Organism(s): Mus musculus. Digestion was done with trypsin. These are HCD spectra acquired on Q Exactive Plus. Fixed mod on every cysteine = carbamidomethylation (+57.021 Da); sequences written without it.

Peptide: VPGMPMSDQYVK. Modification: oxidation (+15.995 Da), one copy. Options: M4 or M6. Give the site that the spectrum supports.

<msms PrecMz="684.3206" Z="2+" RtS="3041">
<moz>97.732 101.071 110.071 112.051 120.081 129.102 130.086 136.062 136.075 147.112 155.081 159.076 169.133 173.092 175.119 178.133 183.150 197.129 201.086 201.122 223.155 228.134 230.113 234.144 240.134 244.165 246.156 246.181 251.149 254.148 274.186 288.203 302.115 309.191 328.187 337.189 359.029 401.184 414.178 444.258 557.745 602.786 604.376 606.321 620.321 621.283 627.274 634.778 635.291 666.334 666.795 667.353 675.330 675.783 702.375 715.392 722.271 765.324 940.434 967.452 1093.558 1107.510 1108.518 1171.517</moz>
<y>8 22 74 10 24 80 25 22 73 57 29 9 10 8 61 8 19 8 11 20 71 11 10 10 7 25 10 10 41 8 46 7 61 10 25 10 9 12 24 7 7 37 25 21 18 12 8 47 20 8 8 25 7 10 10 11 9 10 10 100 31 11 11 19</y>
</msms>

There is a fit between b(4) at 401.184 and y(8) at 967.452 and M4, and none between b(4) at 401.184 and y(8) at 967.452 and M6. The site of modification is M4; the peptide is VPGM(+15.99)PMSDQYVK.

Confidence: 99%
Marked peaks: y(1) (147.11) | y(2) (246.18) | y(8) (967.45) | y(9)^2+ (557.75) | y(10) (1171.52) | y(11)^2+ (634.78) | b(2) (197.13) | b(3) (254.15) | b(4) (401.18) | y(1)-H2O (129.10) | y(1)-NH3 (130.09) | y(5)-NH3 (635.29) | y(10)-CH4SO (1107.51) | y(11)-CH4SO^2+ (602.79) | b(4)-CH4SO (337.19) | a(2) (169.13) | internal-PGM(+15.99) (302.12) | imm Q (101.07) | imm Y (136.08) | y(10)-CH4SO isotope (1108.52)